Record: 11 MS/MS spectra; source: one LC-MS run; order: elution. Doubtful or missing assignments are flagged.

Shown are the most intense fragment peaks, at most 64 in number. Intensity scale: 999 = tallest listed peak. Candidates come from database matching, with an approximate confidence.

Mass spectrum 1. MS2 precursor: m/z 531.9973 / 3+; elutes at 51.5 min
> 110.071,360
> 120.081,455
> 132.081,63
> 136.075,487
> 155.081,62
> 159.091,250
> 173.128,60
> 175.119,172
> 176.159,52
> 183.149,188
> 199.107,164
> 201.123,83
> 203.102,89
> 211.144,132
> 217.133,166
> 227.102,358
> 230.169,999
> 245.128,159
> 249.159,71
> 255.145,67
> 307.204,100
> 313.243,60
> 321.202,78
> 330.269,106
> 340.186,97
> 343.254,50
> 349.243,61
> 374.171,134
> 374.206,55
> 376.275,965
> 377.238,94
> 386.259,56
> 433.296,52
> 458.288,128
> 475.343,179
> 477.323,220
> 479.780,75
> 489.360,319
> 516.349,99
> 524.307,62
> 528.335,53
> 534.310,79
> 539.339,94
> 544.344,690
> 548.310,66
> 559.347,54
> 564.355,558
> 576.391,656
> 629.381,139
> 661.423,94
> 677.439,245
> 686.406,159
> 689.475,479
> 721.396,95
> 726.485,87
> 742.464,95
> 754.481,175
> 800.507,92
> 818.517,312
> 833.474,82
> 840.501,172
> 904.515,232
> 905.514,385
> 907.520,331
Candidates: {"K(tmt)WPLYLSTK(tmt)": 0.95}
Mods: a TMT 6/10/11-plex tag on K1 and a TMT 6/10/11-plex tag on K9 | Share of listed intensity explained: 40% | Protein: Isocitrate dehydrogenase [NADP], mitochondrial (Idh2, P54071)
Fragment assignments:
* 136.075 = imm(Y)
* 159.091 = imm(W)
* 230.169 = tag ion
* 321.202 = b3²⁺
* 330.269 = a1
* 374.206 = int PLY
* 376.275 = y1
* 477.323 = y2
* 516.349 = a2
* 544.344 = b2
* 564.355 = y3
* 677.439 = y4
* 726.485 = a4
* 754.481 = b4
* 840.501 = y5

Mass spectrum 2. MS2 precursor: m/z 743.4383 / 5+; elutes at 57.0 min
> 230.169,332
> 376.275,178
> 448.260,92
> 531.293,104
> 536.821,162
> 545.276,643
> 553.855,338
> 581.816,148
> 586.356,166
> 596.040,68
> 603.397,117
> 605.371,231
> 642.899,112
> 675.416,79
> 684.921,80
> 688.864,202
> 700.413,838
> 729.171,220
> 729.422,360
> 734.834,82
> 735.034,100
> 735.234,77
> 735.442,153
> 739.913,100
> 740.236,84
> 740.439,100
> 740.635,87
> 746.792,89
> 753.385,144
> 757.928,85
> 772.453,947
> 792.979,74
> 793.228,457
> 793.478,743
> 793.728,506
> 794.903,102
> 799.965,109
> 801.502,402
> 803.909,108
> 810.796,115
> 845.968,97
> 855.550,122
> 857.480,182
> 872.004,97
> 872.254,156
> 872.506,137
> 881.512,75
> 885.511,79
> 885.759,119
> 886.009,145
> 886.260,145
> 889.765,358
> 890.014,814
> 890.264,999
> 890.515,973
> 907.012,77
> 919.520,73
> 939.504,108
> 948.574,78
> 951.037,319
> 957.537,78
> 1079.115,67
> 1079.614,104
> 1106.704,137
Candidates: {"(tmt)-AEN(deam)GK(tmt)LVINGK(tmt)PITIFQERDPTNIK(tmt)": 0.75}
Fragment assignments:
* 230.169 = tag ion
* 376.275 = y1
* 536.821 = b6²⁺
* 545.276 = b3
* 586.356 = b7²⁺
* 603.397 = y3
* 642.899 = b8²⁺
* 772.453 = y16³⁺
* 801.502 = y5
* 845.968 = y12²⁺
* 951.037 = y14²⁺

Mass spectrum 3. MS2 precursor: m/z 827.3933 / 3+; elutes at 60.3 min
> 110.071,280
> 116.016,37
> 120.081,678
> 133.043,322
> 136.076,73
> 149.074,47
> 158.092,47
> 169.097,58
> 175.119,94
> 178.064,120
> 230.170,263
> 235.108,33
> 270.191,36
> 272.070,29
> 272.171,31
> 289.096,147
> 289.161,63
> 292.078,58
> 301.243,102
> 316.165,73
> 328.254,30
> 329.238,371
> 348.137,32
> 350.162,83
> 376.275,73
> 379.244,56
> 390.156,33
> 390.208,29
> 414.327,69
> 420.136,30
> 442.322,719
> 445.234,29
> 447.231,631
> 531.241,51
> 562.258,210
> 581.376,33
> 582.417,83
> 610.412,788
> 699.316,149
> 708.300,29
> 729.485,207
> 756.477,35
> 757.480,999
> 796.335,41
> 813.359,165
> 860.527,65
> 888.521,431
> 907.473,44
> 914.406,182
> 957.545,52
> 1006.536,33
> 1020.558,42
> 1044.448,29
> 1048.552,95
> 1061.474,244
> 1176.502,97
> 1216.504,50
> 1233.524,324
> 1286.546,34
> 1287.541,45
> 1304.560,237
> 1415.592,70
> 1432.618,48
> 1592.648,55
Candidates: {"(tmt)-VIPAFMC(cam)QAGDFTNHN(deam)GTGGR": 0.99}
Mods: a TMT 6/10/11-plex tag on the N-terminus, carbamidomethylation on C7 and deamidation on N16 | Share of listed intensity explained: 91% | Protein: Peptidyl-prolyl cis-trans isomerase F, mitochondrial (Ppif, Q99KR7)
Fragment assignments:
* 110.071 = imm(H)
* 120.081 = imm(F)
* 133.043 = imm(C(cam))
* 158.092 = y1-NH3
* 169.097 = int PA
* 175.119 = y1
* 230.170 = tag ion
* 289.096 = int C(cam)Q
* 289.161 = y3
* 292.078 = int MC(cam)
* 301.243 = a1
* 316.165 = int PAF
* 329.238 = b1
* 350.162 = y7²⁺
* 390.208 = y4
* 414.327 = a2
* 420.136 = int MC(cam)Q
* 442.322 = b2
* 447.231 = y5
* 531.241 = y10²⁺
* 562.258 = y6
* 582.417 = a4
* 610.412 = b4
* 699.316 = y7
* 708.300 = y14-NH3²⁺
* 729.485 = a5
* 757.480 = b5
* 796.335 = y8-NH3
* 813.359 = y8
* 860.527 = a6
* 888.521 = b6
* 914.406 = y9
* 1020.558 = a7
* 1044.448 = y10-NH3
* 1048.552 = b7
* 1061.474 = y10
* 1176.502 = y11
* 1216.504 = y12-NH3
* 1233.524 = y12
* 1286.546 = y13-H2O
* 1287.541 = y13-NH3
* 1304.560 = y13
* 1415.592 = y14-NH3
* 1432.618 = y14
* 1592.648 = y15

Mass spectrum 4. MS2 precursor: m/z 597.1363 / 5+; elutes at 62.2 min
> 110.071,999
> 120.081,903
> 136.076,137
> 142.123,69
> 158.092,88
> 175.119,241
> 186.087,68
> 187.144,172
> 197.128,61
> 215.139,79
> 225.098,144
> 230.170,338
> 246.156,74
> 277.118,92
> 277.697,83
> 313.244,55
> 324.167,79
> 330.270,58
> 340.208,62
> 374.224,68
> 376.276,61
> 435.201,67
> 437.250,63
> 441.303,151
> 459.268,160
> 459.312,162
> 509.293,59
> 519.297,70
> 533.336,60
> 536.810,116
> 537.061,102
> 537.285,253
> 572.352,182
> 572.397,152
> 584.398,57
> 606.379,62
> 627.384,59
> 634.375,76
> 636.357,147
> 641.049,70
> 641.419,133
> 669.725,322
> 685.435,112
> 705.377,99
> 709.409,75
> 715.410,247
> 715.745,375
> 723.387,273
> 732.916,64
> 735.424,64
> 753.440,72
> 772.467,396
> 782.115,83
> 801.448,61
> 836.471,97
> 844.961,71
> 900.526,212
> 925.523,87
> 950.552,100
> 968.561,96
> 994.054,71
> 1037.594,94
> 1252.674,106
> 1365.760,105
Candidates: {"ITK(tmt)FENAFLSHVISQHQSLLGNIR": 0.99}
Mods: a TMT 6/10/11-plex tag on K3 | Share of listed intensity explained: 61% | Protein: ATP synthase F(1) complex subunit alpha, mitochondrial (Atp5f1a, Q03265)
Fragment assignments:
* 110.071 = imm(H)
* 120.081 = imm(F)
* 158.092 = y1-NH3
* 175.119 = y1
* 186.087 = int NA
* 187.144 = a2
* 197.128 = b2-H2O
* 215.139 = b2
* 225.098 = int SH
* 230.170 = tag ion
* 277.118 = int FE
* 277.697 = b3-H2O²⁺
* 324.167 = int SHV
* 437.250 = int LSHV
* 441.303 = int TK(tmt)-H2O
* 459.268 = y4
* 459.312 = int TK(tmt)
* 519.297 = y9²⁺
* 572.352 = y5
* 572.397 = b3
* 606.379 = int TK(tmt)F
* 634.375 = int K(tmt)FE
* 685.435 = y6
* 732.916 = y13²⁺
* 735.424 = int TK(tmt)FE
* 772.467 = y7
* 801.448 = y14²⁺
* 844.961 = y15²⁺
* 900.526 = y8
* 1037.594 = y9
* 1252.674 = y11
* 1365.760 = y12

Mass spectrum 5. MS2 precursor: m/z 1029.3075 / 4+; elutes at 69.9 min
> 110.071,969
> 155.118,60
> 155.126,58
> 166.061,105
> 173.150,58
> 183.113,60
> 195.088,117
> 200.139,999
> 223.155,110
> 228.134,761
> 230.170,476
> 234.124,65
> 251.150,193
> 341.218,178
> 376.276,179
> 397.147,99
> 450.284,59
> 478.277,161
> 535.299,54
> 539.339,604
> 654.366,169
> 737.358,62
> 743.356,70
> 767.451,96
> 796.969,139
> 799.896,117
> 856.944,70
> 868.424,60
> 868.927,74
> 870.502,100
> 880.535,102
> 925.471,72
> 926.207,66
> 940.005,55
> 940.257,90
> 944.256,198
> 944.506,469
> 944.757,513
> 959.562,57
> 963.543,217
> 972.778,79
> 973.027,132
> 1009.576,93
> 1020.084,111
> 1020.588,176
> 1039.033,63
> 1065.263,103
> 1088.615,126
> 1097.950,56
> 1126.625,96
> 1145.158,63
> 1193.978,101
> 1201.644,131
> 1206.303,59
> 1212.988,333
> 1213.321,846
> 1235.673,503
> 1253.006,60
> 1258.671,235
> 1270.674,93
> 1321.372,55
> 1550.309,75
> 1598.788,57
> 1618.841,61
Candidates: {"NIIHGSDSVESAEK(tmt)EIHLWFK(tmt)PEELIDYK(tmt)": 0.99}
Mods: a TMT 6/10/11-plex tag on K14, a TMT 6/10/11-plex tag on K21 and a TMT 6/10/11-plex tag on K29 | Share of listed intensity explained: 82%
Fragment assignments:
* 110.071 = imm(H)
* 195.088 = int HG
* 200.139 = a2
* 223.155 = int IH-CO
* 228.134 = b2
* 230.170 = tag ion
* 251.150 = int IH
* 341.218 = b3
* 376.276 = y1
* 397.147 = int HGSD
* 450.284 = a4
* 478.277 = b4
* 535.299 = b5
* 539.339 = y2
* 654.366 = y3
* 737.358 = b7
* 767.451 = y4
* 796.969 = y9²⁺
* 870.502 = y10²⁺
* 880.535 = y5
* 944.256 = y26⁴⁺
* 944.506 = y26⁴⁺ 13C
* 944.757 = y26⁴⁺ 13C2
* 963.543 = y11²⁺
* 1009.576 = y6
* 1020.084 = y12²⁺
* 1020.588 = y12²⁺ 13C
* 1088.615 = y13²⁺
* 1126.625 = y22³⁺
* 1145.158 = y14²⁺
* 1193.978 = y24³⁺
* 1212.988 = y25³⁺
* 1213.321 = y25³⁺ 13C
* 1235.673 = y8
* 1258.671 = y26³⁺

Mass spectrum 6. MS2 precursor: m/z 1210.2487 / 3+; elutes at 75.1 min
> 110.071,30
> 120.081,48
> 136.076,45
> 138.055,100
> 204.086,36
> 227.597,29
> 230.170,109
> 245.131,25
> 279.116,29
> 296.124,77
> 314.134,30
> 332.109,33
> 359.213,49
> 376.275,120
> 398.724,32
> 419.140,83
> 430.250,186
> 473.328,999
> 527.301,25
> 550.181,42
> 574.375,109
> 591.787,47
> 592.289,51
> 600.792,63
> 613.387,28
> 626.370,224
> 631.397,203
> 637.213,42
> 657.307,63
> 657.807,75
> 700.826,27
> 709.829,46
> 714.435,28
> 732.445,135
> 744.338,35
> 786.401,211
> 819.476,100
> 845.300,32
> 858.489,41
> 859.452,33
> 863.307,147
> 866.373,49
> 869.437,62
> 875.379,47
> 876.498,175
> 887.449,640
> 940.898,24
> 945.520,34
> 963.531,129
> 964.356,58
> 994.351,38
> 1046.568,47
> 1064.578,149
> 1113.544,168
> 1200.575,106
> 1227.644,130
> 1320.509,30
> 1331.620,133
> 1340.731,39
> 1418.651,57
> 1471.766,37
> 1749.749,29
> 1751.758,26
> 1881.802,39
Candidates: {"(tmt)-EAPVC(cam)TPESMSSEDM(ox)LFMLYTSGSTGTPK(tmt) as its M+1 isotope": 0.60, "(tmt)-EAPVC(cam)TPESMSSEDMLFM(ox)LYTSGSTGTPK(tmt) as its M+1 isotope": 0.30}
These differ only in where the modification sits.
Protein: Acetyl-coenzyme A synthetase 2-like, mitochondrial (Acss1, Q99NB1)
Fragment assignments for the first candidate:
* 120.081 = imm(F)
* 136.076 = imm(Y)
* 230.170 = tag ion
* 245.131 = int ML
* 279.116 = int FM
* 296.124 = int PES-H2O
* 314.134 = int PES
* 332.109 = int SED
* 359.213 = b1
* 376.275 = y1
* 419.140 = int SSED
* 430.250 = b2
* 473.328 = y2
* 527.301 = b3
* 574.375 = y3
* 613.387 = y4-H2O
* 626.370 = b4
* 631.397 = y4
* 714.435 = y5-H2O
* 732.445 = y5
* 786.401 = b5
* 819.476 = y6
* 858.489 = y7-H2O
* 859.452 = a6
* 869.437 = b6-H2O
* 876.498 = y7
* 887.449 = b6
* 945.520 = y8-H2O
* 963.531 = y8
* 1046.568 = y9-H2O
* 1064.578 = y9
* 1113.544 = b8
* 1200.575 = b9
* 1227.644 = y10
* 1331.620 = b10
* 1340.731 = y11
* 1418.651 = b11
* 1471.766 = y12
* 1749.749 = b14

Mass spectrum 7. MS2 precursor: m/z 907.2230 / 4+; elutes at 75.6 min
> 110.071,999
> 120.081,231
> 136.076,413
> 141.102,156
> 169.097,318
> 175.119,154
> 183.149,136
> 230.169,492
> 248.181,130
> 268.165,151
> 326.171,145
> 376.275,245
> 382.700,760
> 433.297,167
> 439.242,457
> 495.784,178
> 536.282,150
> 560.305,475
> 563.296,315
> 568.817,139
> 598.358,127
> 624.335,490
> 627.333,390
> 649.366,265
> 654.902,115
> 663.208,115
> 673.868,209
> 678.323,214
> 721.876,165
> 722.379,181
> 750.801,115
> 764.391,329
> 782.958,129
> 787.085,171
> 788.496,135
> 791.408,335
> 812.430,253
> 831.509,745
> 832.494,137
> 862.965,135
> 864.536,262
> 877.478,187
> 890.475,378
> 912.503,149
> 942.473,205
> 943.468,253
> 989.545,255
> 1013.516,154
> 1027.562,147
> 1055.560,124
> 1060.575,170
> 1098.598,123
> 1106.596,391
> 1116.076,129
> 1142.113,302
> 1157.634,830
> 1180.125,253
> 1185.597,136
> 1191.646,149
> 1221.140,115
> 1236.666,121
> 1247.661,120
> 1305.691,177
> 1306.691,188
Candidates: {"HGLEVIYMIEPIDEYC(cam)VQQLK(tmt)EFEGK(tmt)": 0.98}
Mods: carbamidomethylation on C16, a TMT 6/10/11-plex tag on K21 and a TMT 6/10/11-plex tag on K26 | Share of listed intensity explained: 29% | Protein: Heat shock protein HSP 90-alpha (Hsp90aa1, P07901)
Fragment assignments:
* 110.071 = imm(H)
* 120.081 = imm(F)
* 136.076 = imm(Y)
* 230.169 = tag ion
* 326.171 = int PID
* 376.275 = y1
* 433.297 = y2
* 536.282 = b5
* 598.358 = y6²⁺
* 649.366 = b6
* 654.902 = y7²⁺
* 782.958 = y9²⁺
* 812.430 = b7
* 832.494 = y10²⁺
* 912.503 = y11²⁺
* 943.468 = b8
* 1116.076 = y14²⁺
* 1185.597 = b10
* 1221.140 = y16²⁺

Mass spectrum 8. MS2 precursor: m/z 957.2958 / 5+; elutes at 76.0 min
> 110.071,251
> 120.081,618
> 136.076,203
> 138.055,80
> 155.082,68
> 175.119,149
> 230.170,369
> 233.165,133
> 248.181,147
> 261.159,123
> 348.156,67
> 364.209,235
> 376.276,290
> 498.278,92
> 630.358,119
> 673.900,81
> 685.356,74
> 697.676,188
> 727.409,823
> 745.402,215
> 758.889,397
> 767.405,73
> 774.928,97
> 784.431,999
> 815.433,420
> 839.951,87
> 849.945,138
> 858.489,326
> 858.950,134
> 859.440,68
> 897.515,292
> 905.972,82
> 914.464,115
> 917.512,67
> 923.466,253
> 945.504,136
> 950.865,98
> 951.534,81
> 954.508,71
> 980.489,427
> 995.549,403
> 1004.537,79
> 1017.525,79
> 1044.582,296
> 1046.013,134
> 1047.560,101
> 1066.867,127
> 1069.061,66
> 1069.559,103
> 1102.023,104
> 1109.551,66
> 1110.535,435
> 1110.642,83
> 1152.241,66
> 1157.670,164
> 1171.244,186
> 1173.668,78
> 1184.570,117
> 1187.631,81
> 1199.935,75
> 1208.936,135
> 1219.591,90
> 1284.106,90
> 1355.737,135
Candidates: {"(tmt)-SSAAQAIHPGYGFLSENMEFAELC(cam)K(tmt)QEGIIFIGPPSSAIR as its M+1 isotope": 0.98}
Mods: a TMT 6/10/11-plex tag on the N-terminus, carbamidomethylation on C24 and a TMT 6/10/11-plex tag on K25 | Share of listed intensity explained: 77% | Protein: Methylcrotonoyl-CoA carboxylase subunit alpha, mitochondrial (Mccc1, Q99MR8)
Fragment assignments:
* 110.071 = imm(H)
* 120.081 = imm(F)
* 136.076 = imm(Y)
* 155.082 = int PG
* 175.119 = y1
* 230.170 = tag ion
* 233.165 = int FL-CO
* 261.159 = int FL
* 348.156 = int EFA
* 364.209 = y7²⁺
* 498.278 = b8²⁺
* 630.358 = y6
* 685.356 = b12²⁺
* 727.409 = y7
* 745.402 = b6
* 758.889 = b13²⁺
* 767.405 = y8-NH3
* 784.431 = y8
* 815.433 = b14²⁺
* 849.945 = b15-H2O²⁺
* 858.489 = b7
* 858.950 = b15²⁺
* 897.515 = y9
* 914.464 = b16-H2O²⁺
* 923.466 = b16²⁺
* 980.489 = b17²⁺
* 995.549 = b8
* 1044.582 = y10
* 1046.013 = b18²⁺
* 1102.023 = b19-NH3²⁺
* 1110.535 = b19²⁺
* 1152.241 = b27³⁺
* 1157.670 = y11
* 1171.244 = b28³⁺
* 1208.936 = b29³⁺
* 1219.591 = b21²⁺
* 1284.106 = b22²⁺

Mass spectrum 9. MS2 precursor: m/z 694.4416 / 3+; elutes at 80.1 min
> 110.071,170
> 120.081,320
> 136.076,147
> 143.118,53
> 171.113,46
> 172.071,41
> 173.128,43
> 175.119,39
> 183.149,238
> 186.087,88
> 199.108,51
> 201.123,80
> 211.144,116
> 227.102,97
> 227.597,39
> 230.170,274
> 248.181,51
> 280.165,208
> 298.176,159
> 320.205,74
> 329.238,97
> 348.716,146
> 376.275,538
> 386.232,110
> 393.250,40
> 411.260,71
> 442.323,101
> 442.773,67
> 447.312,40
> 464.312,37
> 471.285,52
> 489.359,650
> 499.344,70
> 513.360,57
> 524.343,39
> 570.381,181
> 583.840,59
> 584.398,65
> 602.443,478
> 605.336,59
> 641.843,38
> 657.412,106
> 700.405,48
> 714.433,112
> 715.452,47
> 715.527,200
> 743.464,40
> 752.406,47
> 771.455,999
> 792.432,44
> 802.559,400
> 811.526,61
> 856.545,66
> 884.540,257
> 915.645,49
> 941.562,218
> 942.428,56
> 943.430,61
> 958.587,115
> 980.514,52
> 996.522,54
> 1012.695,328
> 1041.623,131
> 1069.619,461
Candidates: {"(tmt)-VLGASGGIGQPLSLLLK(tmt)": 0.99}
Mods: a TMT 6/10/11-plex tag on the N-terminus and a TMT 6/10/11-plex tag on K17 | Share of listed intensity explained: 74% | Protein: Malate dehydrogenase, mitochondrial (Mdh2, P08249)
Fragment assignments:
* 143.118 = int LG-CO
* 171.113 = int LG
* 173.128 = int LS-CO
* 183.149 = int PL-CO
* 186.087 = int GQ
* 201.123 = int LS
* 211.144 = int PL
* 230.170 = tag ion
* 280.165 = int PLS-H2O
* 298.176 = int PLS
* 329.238 = b1
* 376.275 = y1
* 411.260 = int PLSL
* 442.323 = b2
* 489.359 = y2
* 499.344 = b3
* 524.343 = int PLSLL
* 570.381 = b4
* 602.443 = y3
* 657.412 = b5
* 714.433 = b6
* 715.527 = y4
* 743.464 = a7
* 771.455 = b7
* 802.559 = y5
* 856.545 = a8
* 884.540 = b8
* 915.645 = y6
* 941.562 = b9
* 1012.695 = y7
* 1041.623 = a10
* 1069.619 = b10

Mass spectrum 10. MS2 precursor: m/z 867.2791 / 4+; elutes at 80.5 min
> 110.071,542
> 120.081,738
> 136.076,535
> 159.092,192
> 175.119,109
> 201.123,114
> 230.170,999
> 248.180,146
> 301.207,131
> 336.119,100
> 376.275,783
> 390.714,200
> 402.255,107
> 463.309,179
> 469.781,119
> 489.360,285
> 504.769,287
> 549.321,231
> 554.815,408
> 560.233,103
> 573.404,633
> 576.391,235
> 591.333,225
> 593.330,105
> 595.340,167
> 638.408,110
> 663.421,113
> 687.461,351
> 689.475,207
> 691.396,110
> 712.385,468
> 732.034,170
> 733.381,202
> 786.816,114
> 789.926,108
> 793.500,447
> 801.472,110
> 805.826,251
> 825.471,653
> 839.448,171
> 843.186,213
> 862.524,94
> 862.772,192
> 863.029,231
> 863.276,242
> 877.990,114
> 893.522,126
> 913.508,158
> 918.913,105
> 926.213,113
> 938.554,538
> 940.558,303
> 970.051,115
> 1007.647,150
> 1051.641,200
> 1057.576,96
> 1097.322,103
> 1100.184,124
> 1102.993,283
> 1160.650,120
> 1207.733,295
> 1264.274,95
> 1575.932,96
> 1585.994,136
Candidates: {"(tmt)-ATFYLLIGSANAAK(tmt)PDLDK(tmt)VISLK(tmt) as its M+1 isotope": 0.99}
Mods: a TMT 6/10/11-plex tag on the N-terminus, a TMT 6/10/11-plex tag on K14, a TMT 6/10/11-plex tag on K19 and a TMT 6/10/11-plex tag on K24 | Share of listed intensity explained: 64%
Fragment assignments:
* 120.081 = imm(F)
* 136.076 = imm(Y)
* 201.123 = int IS
* 230.170 = tag ion
* 301.207 = b1
* 376.275 = y1
* 402.255 = b2
* 489.360 = y2
* 549.321 = b3
* 573.404 = y6²⁺
* 576.391 = y3
* 687.461 = y8²⁺
* 689.475 = y4
* 712.385 = b4
* 793.500 = y10²⁺
* 825.471 = b5
* 843.186 = y18³⁺
* 862.524 = precursor-H2O⁴⁺
* 862.772 = precursor-NH3⁴⁺
* 863.029 = precursor-NH3⁴⁺ 13C
* 863.276 = precursor-NH3⁴⁺ 13C2
* 926.213 = b20³⁺
* 938.554 = b6
* 940.558 = b14²⁺
* 1007.647 = y12²⁺
* 1051.641 = b7
* 1100.184 = y14²⁺
* 1160.650 = b18²⁺
* 1207.733 = y17²⁺
* 1264.274 = y18²⁺
* 1585.994 = y10

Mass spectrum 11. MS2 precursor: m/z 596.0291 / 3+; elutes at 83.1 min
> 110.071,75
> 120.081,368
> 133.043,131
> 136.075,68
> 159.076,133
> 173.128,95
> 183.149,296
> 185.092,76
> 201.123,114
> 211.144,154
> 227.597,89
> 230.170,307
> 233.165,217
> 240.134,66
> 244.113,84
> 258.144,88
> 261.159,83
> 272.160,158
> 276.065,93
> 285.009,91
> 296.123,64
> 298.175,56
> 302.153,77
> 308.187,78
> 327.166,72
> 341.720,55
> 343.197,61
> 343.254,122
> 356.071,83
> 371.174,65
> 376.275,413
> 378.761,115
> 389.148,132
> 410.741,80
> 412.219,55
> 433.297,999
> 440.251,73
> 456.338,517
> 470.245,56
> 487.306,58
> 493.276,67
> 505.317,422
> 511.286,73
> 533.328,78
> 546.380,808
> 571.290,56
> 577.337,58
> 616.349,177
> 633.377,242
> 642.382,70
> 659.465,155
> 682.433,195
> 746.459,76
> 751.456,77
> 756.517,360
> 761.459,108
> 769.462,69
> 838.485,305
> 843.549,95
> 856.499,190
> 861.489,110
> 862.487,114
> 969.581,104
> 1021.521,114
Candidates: {"SALASVIMGLSPILGK(tmt)": 0.99}
Mods: a TMT 6/10/11-plex tag on K16 | Share of listed intensity explained: 40% | Protein: Serine/threonine-protein phosphatase 2A 65 kDa regulatory subunit A alpha isoform (Ppp2r1a, Q76MZ3)
Fragment assignments:
* 159.076 = b2
* 230.170 = tag ion
* 240.134 = int ASV-H2O
* 258.144 = int ASV
* 272.160 = b3
* 298.175 = int LSP
* 302.153 = int IMG
* 343.197 = b4
* 376.275 = y1
* 378.761 = y5²⁺
* 412.219 = b5-H2O
* 433.297 = y2
* 511.286 = b6-H2O
* 546.380 = y3
* 642.382 = b7
* 659.465 = y4
* 756.517 = y5
* 843.549 = y6

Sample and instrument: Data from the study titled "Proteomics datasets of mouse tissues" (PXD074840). Sample from Mus musculus. The sample: strain: C57BL/6N; sex: male and female mixed in TMT set. enzyme=trypsin. Spectra from Orbitrap Exploris 240, fragmentation method HCD.